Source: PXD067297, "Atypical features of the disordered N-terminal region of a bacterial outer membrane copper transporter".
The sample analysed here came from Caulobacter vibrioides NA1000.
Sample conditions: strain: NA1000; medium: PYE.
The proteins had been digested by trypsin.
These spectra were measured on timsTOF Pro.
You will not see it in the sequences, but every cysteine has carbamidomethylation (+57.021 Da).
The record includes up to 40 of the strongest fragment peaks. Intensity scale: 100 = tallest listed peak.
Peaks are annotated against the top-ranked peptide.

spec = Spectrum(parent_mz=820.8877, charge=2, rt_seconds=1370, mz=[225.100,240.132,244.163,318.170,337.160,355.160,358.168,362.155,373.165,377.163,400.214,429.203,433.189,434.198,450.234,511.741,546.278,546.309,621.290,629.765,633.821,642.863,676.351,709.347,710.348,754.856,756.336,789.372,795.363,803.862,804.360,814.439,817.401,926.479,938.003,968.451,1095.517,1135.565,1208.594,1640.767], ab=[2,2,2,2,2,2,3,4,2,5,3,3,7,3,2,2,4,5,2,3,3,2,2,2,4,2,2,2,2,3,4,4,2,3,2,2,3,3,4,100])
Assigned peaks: 225.100 -> b2, 362.155 -> b3, 377.163 -> y3, 429.203 -> b9-H2O++, 433.189 -> b4, 511.741 -> b10++, 546.278 -> b5, 1135.565 -> b11, 1208.594 -> y11, 1640.767 -> precursor
Rank 1: SHHALGANSFIEDKD
P(correct): 0.99
Molecular formula: C70H105N21O25; Precursor mass error: +1.1 ppm; Intensity explained: 63%; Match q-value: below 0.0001; Protein match: Large ribosomal subunit protein bL32 (rpmF, B8GW65); Observed mass: 1639.761 Da; Specificity: one end was not made by the enzyme; Order not shown by the fragments: S1-H2, G6-F10, D13-D15